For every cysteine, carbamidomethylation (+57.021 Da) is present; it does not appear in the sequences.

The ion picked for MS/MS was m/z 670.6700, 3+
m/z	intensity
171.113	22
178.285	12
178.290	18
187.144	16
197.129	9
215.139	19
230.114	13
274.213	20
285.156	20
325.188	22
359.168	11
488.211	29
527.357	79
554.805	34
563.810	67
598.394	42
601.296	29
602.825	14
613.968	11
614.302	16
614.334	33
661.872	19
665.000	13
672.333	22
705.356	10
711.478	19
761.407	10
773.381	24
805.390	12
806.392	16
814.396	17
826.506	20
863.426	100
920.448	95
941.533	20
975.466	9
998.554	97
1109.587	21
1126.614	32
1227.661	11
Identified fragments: 171.113 b(2), 285.156 b(3), 325.188 internal-PNI, 359.168 y(3), 488.211 y(4), 601.296 y(5), 613.968 y(16)^3, 614.302 y(16)^3 13C, 665.000 precursor-NH3^3, 672.333 y(6), 705.356 b(13)^2, 773.381 y(7), 806.392 y(14)-NH3^2, 863.426 y(15)^2, 920.448 y(16)^2
Candidate sequences:
- AVNPNIRDDELTAIESN[Ammonia-loss]R, toss-up

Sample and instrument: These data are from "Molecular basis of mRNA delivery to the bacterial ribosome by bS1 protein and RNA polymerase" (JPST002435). The sample originates from Escherichia coli. Recorded for this sample: fraction: peptide SEC fraction 9. Enzyme used for proteolysis: trypsin. The instrument in this experiment was Orbitrap Fusion Lumos; ions were fragmented by HCD.